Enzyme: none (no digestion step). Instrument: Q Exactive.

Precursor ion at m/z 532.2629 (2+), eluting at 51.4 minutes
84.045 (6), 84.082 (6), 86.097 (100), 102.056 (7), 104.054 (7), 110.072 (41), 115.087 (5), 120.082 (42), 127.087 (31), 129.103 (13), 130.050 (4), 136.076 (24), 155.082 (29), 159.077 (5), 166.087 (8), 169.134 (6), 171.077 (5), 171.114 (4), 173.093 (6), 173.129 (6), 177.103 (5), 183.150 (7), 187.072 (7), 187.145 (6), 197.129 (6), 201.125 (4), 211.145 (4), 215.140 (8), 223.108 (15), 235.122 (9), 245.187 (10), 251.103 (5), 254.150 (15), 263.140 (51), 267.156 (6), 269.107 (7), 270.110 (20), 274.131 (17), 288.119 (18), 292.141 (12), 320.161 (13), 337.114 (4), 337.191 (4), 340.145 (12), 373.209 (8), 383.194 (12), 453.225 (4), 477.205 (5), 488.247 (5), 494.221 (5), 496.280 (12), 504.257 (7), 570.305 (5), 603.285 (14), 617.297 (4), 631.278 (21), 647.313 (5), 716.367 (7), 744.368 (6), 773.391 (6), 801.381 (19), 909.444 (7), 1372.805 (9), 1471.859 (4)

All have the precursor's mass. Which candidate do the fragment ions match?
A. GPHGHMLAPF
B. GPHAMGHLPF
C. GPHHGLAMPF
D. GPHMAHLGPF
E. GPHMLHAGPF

Option D. The number of matched b and y ions is 6 for A, 8 for B, 6 for C, 11 for D and 8 for E.

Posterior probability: 0.99
Ion assignments:
- L/I immonium, 86.097
- M immonium, 104.054
- H immonium, 110.072
- F immonium, 120.082
- a2, 127.087
- b2, 155.082
- y1, 166.087
- int LG, 171.114
- int PH, 235.122
- y2, 263.140
- int HM, 269.107
- b3-H2O, 274.131
- b3, 292.141
- y3, 320.161
- int HMA, 340.145
- int HMAH, 477.205
- b5, 494.221
- y5, 570.305
- a6, 603.285
- b6, 631.278
- a7, 716.367
- b7, 744.368
- a8, 773.391
- b8, 801.381
- y8, 909.444